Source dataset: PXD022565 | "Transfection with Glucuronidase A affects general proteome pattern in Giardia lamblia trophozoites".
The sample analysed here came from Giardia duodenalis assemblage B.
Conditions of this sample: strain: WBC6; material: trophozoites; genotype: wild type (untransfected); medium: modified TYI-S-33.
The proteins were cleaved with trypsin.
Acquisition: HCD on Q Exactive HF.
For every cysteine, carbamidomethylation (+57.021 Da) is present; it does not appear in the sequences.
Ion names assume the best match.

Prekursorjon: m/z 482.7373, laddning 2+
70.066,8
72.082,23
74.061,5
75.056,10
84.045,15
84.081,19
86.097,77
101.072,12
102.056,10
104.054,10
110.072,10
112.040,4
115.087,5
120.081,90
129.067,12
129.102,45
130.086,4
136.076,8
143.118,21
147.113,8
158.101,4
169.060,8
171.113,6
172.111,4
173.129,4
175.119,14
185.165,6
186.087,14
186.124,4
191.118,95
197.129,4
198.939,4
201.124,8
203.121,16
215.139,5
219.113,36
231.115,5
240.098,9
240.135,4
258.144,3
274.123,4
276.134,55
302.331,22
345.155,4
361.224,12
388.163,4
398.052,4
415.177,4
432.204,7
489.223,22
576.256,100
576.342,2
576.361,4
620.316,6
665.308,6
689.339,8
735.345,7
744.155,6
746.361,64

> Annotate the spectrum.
[(70.066, "immonium P"), (86.097, "immonium L/I"), (120.081, "immonium F"), (143.118, "internal-GI-CO"), (171.113, "internal-GI"), (173.129, "internal-IS-CO"), (175.119, "y1"), (191.118, "a2"), (201.124, "internal-IS"), (219.113, "b2"), (240.135, "internal-GIS-H2O"), (258.144, "internal-GIS"), (276.134, "b3"), (415.177, "y3-NH3"), (432.204, "y3"), (489.223, "y4"), (576.256, "y5"), (689.339, "y6"), (746.361, "y7")]

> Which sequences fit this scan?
{"AFGISGPCR": "99%"}

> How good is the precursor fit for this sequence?
Theoretical m/z = 482.7371, thus error = +0.4 ppm.